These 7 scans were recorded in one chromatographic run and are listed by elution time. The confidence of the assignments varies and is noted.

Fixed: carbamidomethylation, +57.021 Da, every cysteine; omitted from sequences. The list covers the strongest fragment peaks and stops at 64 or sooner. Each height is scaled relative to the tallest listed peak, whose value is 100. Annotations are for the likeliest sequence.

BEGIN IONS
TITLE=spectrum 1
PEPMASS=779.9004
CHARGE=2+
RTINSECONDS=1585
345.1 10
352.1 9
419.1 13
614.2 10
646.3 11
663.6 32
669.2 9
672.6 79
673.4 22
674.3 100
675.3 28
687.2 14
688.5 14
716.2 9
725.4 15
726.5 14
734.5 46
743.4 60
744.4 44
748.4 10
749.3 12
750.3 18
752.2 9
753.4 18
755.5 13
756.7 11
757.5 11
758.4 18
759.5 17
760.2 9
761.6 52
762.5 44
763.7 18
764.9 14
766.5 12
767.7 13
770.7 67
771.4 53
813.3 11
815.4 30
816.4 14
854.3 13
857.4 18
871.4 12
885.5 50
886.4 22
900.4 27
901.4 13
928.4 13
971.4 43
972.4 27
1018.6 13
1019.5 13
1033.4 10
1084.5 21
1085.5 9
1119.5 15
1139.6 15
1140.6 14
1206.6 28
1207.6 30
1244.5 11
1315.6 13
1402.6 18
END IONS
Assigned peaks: b3 = 352.1, y4 = 419.1, y6 = 646.3, b6-H2O = 669.2, y12(2+) = 672.6, b6 = 687.2, y7-H2O = 725.4, y7 = 743.4, parent-H2O(2+) = 770.7, b7 = 815.4, b7 isotope = 816.4, y8-NH3 = 854.3, y8 = 871.4, y9 = 1018.6, y10 = 1119.5, b10 = 1139.6, y11 = 1206.6
Proposed peptide: TLHSTFQPNISQGK selected as M+1
Reliability: 0.90
Matched intensity: 29%

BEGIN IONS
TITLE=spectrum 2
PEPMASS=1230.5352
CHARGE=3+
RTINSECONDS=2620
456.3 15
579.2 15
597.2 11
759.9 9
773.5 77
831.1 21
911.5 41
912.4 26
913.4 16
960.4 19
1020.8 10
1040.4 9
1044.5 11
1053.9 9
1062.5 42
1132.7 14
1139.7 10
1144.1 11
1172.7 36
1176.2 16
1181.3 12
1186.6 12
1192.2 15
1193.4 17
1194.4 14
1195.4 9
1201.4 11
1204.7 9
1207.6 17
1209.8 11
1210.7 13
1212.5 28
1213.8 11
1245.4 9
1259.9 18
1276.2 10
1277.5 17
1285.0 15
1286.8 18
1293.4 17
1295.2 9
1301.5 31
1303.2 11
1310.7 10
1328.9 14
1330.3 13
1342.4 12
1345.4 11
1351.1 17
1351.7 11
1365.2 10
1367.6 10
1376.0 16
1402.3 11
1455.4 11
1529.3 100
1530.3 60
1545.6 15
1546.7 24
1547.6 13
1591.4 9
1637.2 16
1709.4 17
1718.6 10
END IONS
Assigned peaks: y8(2+) = 456.3, y14(2+) = 773.5, y15(2+) = 831.1, y8 = 911.5, y8 isotope = 912.4, y18(2+) = 960.4, y9 = 1040.4, y20(2+) = 1062.5, y21(2+) = 1144.1, y22(2+) = 1172.7, y24(2+) = 1301.5, y25(2+) = 1351.1, y28(2+) = 1529.3, y14 = 1545.6, b31-H2O(2+) = 1591.4, y30(2+) = 1637.2, y32(2+) = 1709.4
Proposed peptide: QGSGSSQPMEVQ(deam)EGYGFGSDDPYSSAEPHVSGMKR
Reliability: 0.30
Competing matches: QGSGSSQ(deam)PMEVQEGYGFGSDDPYSSAEPHVSGMKR (prob. 0.05)
The doubt is over which residue is modified.

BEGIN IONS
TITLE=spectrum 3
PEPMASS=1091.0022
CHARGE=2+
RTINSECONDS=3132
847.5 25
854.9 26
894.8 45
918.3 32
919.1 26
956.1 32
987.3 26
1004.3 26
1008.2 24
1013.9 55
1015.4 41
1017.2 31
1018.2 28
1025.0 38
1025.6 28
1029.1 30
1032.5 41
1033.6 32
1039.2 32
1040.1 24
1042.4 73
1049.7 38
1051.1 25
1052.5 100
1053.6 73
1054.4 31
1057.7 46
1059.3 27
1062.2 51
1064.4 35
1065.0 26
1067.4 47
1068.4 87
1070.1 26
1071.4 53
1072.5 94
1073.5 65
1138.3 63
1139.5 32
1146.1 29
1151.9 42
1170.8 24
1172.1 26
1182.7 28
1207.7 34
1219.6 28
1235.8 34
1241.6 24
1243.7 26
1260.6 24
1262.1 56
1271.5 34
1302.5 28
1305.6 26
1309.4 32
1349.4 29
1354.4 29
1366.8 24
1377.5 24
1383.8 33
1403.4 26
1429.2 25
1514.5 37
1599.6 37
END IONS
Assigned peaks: b8 = 1042.4, y10 = 1138.3, y12 = 1354.4, b12-NH3 = 1403.4, y13 = 1514.5
Proposed peptide: KYVFQCTDGSSFVEEVER selected as M+1
Reliability: 0.55

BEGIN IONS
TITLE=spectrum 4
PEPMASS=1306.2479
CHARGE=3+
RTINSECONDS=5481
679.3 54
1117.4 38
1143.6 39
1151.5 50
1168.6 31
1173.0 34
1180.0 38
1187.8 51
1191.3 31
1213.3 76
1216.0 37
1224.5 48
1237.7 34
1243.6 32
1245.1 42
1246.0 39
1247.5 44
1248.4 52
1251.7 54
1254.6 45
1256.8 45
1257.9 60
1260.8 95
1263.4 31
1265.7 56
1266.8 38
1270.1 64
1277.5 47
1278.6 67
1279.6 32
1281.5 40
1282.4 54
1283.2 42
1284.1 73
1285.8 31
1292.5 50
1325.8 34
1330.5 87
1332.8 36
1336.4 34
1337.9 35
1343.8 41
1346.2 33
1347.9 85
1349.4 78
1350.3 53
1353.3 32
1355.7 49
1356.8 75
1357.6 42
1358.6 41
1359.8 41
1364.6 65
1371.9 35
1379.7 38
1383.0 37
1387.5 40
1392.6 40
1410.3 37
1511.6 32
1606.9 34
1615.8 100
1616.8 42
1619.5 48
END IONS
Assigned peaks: y6 = 679.3, b19(2+) = 1213.3, y11 = 1247.5, b20(2+) = 1278.6, b26(2+) = 1619.5
Proposed peptide: SCYYLPCFVTSKNECLWTDMLSNFGYPGYQSK selected as M+1
Reliability: 0.15
Competing matches: SCYYLPCFVTSKN(deam)ECLWTDMLSNFGYPGYQSK (prob. 0.10); SCYYLPCFVTSKNECLWTDMLSN(deam)FGYPGYQSK (prob. 0.05)
Either deamidation, or the instrument picked a heavier isotope.

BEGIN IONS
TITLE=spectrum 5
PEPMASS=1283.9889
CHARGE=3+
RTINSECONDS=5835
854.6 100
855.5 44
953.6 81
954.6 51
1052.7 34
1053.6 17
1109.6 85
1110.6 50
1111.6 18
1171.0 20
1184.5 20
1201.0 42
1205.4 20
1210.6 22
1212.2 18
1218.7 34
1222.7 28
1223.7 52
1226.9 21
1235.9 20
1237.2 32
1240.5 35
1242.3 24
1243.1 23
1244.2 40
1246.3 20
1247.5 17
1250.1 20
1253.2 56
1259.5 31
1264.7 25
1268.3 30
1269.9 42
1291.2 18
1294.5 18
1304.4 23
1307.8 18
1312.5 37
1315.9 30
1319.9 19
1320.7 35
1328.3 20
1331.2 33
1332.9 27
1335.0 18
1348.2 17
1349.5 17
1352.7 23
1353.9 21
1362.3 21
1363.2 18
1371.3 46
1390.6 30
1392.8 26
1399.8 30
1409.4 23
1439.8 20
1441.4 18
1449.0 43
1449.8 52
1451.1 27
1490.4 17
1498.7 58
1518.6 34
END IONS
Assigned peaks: y8 = 854.6, y8 isotope = 855.5, y9 = 953.6, y9 isotope = 954.6, y10 = 1052.7, y10 isotope = 1053.6, y11 = 1109.6, y11 isotope = 1110.6, b21(2+) = 1201.0, y12 = 1222.7, b11 = 1259.5, b24-H2O(2+) = 1362.3, b24(2+) = 1371.3, b25-H2O(2+) = 1390.6, b25(2+) = 1399.8, b27(2+) = 1498.7, y28(2+) = 1518.6
Proposed peptide: TGEEWLVTVQ(deam)DTEAHVPDVYEEVLGVVPITTLGPR
Reliability: 0.60

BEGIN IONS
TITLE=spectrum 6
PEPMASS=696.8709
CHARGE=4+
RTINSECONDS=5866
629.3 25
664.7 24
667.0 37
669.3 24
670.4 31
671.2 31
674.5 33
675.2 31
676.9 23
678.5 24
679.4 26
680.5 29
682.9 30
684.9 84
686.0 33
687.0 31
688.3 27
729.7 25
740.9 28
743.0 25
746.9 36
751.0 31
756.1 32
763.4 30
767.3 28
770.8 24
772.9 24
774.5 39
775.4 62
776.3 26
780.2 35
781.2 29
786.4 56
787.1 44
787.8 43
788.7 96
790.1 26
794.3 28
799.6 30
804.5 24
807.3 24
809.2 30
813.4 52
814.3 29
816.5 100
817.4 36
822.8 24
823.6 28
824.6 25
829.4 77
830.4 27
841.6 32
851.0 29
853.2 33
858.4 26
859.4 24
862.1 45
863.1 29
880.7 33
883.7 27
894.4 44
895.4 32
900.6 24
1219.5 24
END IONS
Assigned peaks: y6 = 675.2, b14(2+) or y14(2+) = 743.0, y7 = 774.5, b15(2+) = 799.6, y16(2+) = 829.4, b17-H2O(2+) = 883.7, y17(2+) = 894.4, b23(2+) = 1219.5
Proposed peptide: AGNFIGWLHMDGANLSVLLVEQALSK selected as M+1
Reliability: 0.75

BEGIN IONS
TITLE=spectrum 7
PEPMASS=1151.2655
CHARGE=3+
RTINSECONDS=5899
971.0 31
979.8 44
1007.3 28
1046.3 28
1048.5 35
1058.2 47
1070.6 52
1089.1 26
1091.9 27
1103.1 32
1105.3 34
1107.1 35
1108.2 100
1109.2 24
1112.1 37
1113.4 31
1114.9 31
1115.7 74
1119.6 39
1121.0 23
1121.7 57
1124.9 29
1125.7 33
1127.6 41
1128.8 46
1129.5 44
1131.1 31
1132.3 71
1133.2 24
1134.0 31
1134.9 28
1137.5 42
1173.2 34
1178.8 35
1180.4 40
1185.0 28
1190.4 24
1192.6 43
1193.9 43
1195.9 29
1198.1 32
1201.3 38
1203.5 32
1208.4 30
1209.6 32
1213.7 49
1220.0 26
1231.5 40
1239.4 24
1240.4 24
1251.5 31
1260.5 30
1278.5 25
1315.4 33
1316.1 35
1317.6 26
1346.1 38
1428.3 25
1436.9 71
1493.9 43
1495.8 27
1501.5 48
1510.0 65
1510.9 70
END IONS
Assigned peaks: no assignments
Proposed peptide: none found

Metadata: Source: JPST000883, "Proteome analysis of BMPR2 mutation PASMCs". The sample was obtained from Mus musculus. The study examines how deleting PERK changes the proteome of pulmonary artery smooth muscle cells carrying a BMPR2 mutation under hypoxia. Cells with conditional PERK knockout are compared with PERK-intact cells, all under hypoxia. The sample: material: pulmonary artery smooth muscle cells; treatment: hypoxia. The enzyme used for digestion was trypsin. Analysis was carried out on Orbitrap Fusion ETD. Fragments were measured at unit resolution, so match them within 0.5 m/z.